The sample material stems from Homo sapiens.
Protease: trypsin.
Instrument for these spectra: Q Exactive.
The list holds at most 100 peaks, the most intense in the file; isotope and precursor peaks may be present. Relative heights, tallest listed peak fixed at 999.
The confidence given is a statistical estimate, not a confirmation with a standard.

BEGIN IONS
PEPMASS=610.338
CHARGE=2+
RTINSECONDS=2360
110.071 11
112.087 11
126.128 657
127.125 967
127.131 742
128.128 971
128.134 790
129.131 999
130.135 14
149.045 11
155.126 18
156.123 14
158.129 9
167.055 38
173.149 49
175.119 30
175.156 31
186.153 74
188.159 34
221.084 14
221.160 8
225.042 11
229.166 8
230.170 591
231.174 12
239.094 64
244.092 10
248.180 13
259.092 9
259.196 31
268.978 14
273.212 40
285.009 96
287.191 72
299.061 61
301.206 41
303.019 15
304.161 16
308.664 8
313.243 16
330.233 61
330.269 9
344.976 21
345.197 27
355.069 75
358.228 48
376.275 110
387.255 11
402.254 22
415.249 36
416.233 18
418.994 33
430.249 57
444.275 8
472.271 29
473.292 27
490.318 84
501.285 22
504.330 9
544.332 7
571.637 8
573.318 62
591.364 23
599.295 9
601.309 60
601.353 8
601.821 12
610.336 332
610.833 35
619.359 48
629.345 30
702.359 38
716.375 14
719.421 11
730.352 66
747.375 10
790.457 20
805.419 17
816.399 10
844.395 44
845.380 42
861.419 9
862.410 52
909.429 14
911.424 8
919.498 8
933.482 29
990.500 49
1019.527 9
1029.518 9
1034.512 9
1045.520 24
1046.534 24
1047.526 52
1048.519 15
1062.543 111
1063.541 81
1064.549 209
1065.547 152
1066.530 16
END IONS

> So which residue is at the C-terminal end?
K = lysine.

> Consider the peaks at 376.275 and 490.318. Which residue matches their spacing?
The difference is 114.043, which corresponds to asparagine (N), residue mass 114.043.

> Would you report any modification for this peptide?
Yes, modified as follows: a TMT 6/10/11-plex tag on the N-terminus and a TMT 6/10/11-plex tag on K8.

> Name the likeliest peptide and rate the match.
(tmt)-GAGGEENK(tmt)
Match confidence: confident, 99%

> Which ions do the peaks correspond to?
- 129.131: tag reporter
- 128.128: tag reporter
- 127.125: tag reporter
- 128.134: tag reporter
- 127.131: tag reporter
- 126.128: tag reporter
- 230.170: cleaved tag
- 610.336: precursor++
- 376.275: y1+
- 490.318: y2+
- 287.191: b1+
- 730.352: b6+
- 573.318: a5+
- 330.233: a2+
- 601.309: b5+
- 358.228: b2+
- 619.359: y3+
- 844.395: b7+
- 702.359: a6+
- 415.249: b3+
- 610.833: precursor++ iso1
- 259.196: a1+
- 472.271: b4+
- 933.482: y7+
- 473.292: y2-NH3+
- 805.419: y5+
- 130.135: tag reporter
- 601.821: precursor-NH3++
- 231.174: cleaved tag iso1
- 387.255: a3+
- 816.399: a7+
- 244.092: internal-GGE
- 601.353: y3-H2O+
- 444.275: a4+